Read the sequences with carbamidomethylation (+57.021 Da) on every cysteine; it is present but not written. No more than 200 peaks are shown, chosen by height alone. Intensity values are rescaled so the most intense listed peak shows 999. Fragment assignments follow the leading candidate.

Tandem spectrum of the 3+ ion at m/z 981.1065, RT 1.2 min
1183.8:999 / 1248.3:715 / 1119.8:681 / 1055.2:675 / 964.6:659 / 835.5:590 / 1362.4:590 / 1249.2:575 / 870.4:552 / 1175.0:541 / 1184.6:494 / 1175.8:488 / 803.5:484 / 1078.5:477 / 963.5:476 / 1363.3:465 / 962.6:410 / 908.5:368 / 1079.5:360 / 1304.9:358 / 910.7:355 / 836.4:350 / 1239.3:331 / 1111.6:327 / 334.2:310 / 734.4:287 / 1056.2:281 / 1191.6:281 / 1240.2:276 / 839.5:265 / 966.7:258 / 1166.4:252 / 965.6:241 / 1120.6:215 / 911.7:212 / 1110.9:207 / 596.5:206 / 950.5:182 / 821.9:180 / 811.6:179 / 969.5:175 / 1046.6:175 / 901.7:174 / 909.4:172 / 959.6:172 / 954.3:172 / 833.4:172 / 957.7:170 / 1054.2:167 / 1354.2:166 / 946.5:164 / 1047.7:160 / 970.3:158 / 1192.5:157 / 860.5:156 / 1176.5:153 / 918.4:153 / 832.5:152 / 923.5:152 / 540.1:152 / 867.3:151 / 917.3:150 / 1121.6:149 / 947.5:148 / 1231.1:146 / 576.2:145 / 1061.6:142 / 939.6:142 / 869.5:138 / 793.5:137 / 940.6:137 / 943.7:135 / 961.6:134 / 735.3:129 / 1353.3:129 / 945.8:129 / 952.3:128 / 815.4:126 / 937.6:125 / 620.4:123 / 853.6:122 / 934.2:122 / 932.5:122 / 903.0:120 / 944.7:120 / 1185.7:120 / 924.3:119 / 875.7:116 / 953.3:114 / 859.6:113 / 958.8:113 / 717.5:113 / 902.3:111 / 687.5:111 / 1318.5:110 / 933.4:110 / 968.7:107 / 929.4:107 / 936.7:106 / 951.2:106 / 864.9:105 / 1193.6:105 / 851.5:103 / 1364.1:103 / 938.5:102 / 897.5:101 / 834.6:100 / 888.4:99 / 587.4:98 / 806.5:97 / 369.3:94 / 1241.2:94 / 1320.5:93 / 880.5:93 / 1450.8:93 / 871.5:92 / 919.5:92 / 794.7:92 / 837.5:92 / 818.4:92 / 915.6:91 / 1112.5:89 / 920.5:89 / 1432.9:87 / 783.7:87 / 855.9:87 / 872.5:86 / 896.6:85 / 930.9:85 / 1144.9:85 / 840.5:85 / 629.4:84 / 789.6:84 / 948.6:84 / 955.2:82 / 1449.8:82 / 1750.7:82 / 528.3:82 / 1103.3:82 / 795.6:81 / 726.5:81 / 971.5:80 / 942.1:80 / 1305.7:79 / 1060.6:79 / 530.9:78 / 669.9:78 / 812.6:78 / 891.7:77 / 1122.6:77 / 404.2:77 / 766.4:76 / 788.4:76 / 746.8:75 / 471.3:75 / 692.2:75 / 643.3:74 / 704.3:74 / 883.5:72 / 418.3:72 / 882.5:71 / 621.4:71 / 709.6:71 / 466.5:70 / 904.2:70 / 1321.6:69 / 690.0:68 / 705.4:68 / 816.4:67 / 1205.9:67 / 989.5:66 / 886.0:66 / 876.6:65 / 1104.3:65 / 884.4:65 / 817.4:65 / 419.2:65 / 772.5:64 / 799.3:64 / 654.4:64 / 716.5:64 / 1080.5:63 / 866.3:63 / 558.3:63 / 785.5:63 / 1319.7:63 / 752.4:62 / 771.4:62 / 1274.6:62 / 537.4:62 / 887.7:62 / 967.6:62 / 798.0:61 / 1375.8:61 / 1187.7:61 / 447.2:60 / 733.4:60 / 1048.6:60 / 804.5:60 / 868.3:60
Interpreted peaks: y3 404.2; y5 620.4; y6 734.4; y7 835.5; y8 964.6; y9 1078.5; y10 1191.6; y12 1449.8; y13++ 803.5; y15++ 910.7; y17++ 1055.2; y18++ 1119.8; y19++ 1183.8; y20++ 1248.3; y21++ 1304.9; y21+++ 870.4; y22++ 1362.4; y22+++ 908.5; b3 334.2; b4 447.2; b5 576.2; b6 704.3; b7 833.4; b13++ 811.6; b14 1750.7; b15++ 932.5; b16++ 989.5; b17++ 1054.2; y9-H2O 1060.6; b5-H2O 558.3; b7-H2O 815.4; y11 or b22++ 1320.5; y6 isotope 735.3; b7 isotope 834.6; y7 isotope 836.4; y8 isotope 965.6; y9 isotope 1079.5; y10 isotope 1192.5; y12 isotope 1450.8
Potential peptides:
* SMDLEQECETLREELNETNSETKR: 0.99
Monoisotopic mass: 2940.3077 Da
Error: -3.4 ppm
Bonds covered: 17 of 23
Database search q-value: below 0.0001
Stretches of unproven order: S1-M2, C8-E9, T10-L11, S20-E21, T22-R24

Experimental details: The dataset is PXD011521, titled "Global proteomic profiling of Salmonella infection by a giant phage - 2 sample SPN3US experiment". Peptides were generated by digestion with trypsin. The instrument used was LTQ Orbitrap Velos. Fragment m/z values are accurate only to about 0.5.